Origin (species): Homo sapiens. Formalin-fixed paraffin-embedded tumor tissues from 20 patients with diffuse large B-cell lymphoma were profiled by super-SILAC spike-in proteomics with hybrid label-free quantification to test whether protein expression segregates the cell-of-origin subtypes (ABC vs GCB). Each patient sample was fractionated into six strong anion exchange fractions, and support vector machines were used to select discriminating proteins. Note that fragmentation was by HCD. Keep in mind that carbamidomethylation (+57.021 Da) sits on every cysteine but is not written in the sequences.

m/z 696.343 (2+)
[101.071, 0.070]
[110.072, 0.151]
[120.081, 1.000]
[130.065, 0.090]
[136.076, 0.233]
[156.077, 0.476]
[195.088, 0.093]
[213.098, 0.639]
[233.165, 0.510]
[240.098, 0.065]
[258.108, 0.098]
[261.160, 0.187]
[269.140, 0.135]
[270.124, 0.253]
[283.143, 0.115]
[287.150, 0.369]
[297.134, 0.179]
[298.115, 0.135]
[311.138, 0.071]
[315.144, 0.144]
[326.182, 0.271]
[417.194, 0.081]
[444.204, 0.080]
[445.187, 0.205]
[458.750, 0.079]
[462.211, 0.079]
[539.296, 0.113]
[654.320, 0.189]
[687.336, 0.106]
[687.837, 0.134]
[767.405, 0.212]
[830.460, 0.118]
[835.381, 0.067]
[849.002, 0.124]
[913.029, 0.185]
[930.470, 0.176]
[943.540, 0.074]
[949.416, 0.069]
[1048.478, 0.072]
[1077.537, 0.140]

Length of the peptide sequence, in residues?
Its length is 11 residues.

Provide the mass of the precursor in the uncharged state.
1390.671 Da, calculated as (m/z − 1.00728) × 2.

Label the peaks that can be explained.
156.077 → y1
213.098 → y2
326.182 → y3
539.296 → y5
654.320 → y6
767.405 → y7
930.470 → y8
1077.537 → y9
315.144 → b2
462.211 → b3
195.088 → y2-18
297.134 → b2-18
298.115 → b2-17
444.204 → b3-18
445.187 → b3-17
835.381 → b6-18
949.416 → b7-18
101.071 → a1
287.150 → a2
687.336 → p-18^2
283.143 → int(FY-28)
311.138 → int(FY)
110.072 → H immonium
120.081 → F immonium
136.076 → Y immonium
687.837 → p-18^2+i

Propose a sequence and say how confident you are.
1. QWFYLDNVIGH 99%

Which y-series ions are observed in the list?
y1, y2, y3, y5, y6, y7, y8 and y9.

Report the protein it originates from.
tRNA (adenine(58)-N(1))-methyltransferase non-catalytic subunit TRM6 (TRMT6, Q9UJA5), residues 50 to 60.